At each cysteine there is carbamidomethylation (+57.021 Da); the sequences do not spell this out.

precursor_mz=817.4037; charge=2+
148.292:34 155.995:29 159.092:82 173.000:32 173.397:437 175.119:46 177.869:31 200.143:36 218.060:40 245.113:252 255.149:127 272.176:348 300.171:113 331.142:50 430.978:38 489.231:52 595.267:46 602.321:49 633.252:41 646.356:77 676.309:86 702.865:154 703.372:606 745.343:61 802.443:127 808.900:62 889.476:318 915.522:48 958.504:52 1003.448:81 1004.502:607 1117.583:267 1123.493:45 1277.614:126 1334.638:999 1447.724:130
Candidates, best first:
- WLGCIDSVGGQ(deam)TLAR | 90%
PTMs: deamidation on Q11
Precursor error: -0.1 ppm
Measured neutral mass: 1632.793 Da
Assigned peaks: 175.119 -> y1, 646.356 -> y6, 703.372 -> y7, 802.443 -> y8, 889.476 -> y9, 1004.502 -> y10, 1117.583 -> y11, 1277.614 -> y12, 1334.638 -> y13, 1447.724 -> y14, 300.171 -> b2, 745.343 -> b6, 272.176 -> a2, 808.900 -> precursor-NH3++, 218.060 -> int GC, 331.142 -> int LGC, 159.092 -> Imm-W

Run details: The sample is from Ferrimicrobium acidiphilum DSM 19497. Recorded for this sample: run type: fraction series; strain: DSM 19497; material: cells; fraction: basic reverse phase fraction 11. The digestion used trypsin. Acquired on Orbitrap Fusion with HCD.